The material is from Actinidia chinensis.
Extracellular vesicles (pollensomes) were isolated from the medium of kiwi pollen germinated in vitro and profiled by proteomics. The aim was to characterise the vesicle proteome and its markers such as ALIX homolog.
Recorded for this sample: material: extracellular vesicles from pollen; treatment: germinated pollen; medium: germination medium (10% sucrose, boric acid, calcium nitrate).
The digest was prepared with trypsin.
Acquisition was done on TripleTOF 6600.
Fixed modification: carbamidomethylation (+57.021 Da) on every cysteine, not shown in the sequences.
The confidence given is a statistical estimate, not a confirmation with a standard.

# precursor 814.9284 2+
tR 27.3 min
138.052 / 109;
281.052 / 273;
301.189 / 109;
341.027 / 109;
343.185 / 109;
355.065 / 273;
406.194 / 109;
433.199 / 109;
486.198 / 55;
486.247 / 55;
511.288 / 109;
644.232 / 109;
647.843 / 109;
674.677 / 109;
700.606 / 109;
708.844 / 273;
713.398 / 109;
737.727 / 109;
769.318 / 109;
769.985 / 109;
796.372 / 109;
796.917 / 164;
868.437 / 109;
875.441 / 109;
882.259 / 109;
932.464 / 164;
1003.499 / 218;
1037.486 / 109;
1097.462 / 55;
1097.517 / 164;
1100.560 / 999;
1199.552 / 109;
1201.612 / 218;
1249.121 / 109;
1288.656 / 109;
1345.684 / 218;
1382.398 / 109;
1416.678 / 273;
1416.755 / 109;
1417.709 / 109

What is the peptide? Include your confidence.
LVAGSTPAGELTVEER
Estimated probability: 0.99

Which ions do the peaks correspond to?
433.199 y3 | 875.441 y7 | 932.464 y8 | 1003.499 y9 | 1100.560 y10 | 1201.612 y11 | 1288.656 y12 | 1345.684 y13 | 1416.678 y14 | 708.844 y14++ | 511.288 b6-H2O

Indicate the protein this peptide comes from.
14-3-3-like protein GF14 kappa (CEY00_Acc12151, A0A2R6QY89), residues 31 to 46; number of other genes with the same peptide: 3.